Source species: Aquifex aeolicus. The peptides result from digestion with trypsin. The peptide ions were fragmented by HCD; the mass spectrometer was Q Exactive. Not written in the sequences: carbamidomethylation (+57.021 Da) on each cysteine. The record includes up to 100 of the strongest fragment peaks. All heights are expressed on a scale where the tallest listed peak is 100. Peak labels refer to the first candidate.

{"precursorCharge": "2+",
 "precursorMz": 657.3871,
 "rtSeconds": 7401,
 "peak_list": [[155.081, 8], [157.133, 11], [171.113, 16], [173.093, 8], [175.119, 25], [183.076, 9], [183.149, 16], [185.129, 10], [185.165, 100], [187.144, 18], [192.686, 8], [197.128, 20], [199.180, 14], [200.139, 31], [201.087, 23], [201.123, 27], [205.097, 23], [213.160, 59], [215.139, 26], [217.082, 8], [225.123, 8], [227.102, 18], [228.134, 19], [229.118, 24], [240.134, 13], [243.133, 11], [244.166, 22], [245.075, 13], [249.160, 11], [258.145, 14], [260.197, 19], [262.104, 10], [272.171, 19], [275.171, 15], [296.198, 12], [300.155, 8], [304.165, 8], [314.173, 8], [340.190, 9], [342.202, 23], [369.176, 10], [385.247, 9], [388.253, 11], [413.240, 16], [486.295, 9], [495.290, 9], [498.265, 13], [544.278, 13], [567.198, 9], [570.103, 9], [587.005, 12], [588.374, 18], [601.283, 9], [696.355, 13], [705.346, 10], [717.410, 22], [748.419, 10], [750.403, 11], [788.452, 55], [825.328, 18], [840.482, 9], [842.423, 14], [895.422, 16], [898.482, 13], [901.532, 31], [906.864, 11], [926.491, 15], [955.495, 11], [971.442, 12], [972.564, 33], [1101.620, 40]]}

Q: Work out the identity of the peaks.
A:
mz,ion
275.171,y2
388.253,y3
588.374,y5
717.410,y6
788.452,y7
901.532,y8
972.564,y9
1101.620,y10
213.160,b2
342.202,b3
413.240,b4
258.145,y2-NH3
185.165,a2
385.247,a4
300.155,int VEA
314.173,int EAI

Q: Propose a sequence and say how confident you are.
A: LVEAIAESIIQK [0.99]

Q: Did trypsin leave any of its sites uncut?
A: No missed sites.

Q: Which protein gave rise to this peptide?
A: DUF507 family protein (aq_1752, O67633), residues 7 to 18.